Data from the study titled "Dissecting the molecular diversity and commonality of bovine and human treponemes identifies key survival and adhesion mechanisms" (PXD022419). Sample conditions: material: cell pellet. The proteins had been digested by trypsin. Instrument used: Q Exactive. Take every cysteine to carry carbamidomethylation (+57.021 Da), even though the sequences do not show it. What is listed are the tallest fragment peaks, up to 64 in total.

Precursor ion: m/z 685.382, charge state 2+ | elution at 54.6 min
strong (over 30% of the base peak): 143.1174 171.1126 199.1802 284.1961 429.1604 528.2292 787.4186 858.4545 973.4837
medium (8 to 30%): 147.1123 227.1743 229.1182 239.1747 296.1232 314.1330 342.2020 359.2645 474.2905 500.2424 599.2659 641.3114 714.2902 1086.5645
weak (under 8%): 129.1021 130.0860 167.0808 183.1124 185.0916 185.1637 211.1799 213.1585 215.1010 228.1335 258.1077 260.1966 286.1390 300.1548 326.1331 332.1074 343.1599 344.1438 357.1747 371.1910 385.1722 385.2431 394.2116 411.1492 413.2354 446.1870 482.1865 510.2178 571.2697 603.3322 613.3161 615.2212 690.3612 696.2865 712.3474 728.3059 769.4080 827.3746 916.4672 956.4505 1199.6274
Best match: AVLLDAPSEDVIK
Probability: 99%
Elemental formula: C61H104N14O21 | Source protein: Glutaconate CoA-transferase subunit B (HMPREF9195_01432, A0AA87TER8) | Position in protein: 234-246 | Neutral mass: 1368.749 Da
Assigned peaks: 171.11 [b2], 143.12 [a2], 787.42 [y7], 429.16 [int. PSED], 973.48 [y9], 284.20 [b3], 528.23 [int. PSEDV], 858.45 [y8], 199.18 [int. LL-CO], 342.20 [int. LLD], 1086.56 [y10], 641.31 [int. PSEDVI], 227.17 [int. LL], 474.29 [y4], 314.13 [int. PSE], 147.11 [y1], 359.26 [y3], 229.12 [int. LD], 296.12 [int. PSE-H2O], 260.20 [y2], 185.09 [int. PS], 213.16 [int. VL], 300.15 [int. LDA], 130.09 [y1-NH3], 603.33 [y5], 129.10 [y1-H2O], 185.16 [int. VL-CO], 394.21 [y7²⁺], 690.36 [y6], 332.11 [int. SED], 167.08 [int. PS-H2O], 344.14 [int. EDV], 769.41 [y7-H2O], 326.13 [int. EDV-H2O], 413.24 [int. LLDA], 956.45 [y9-NH3], 215.10 [int. DV], 385.17 [int. APSE]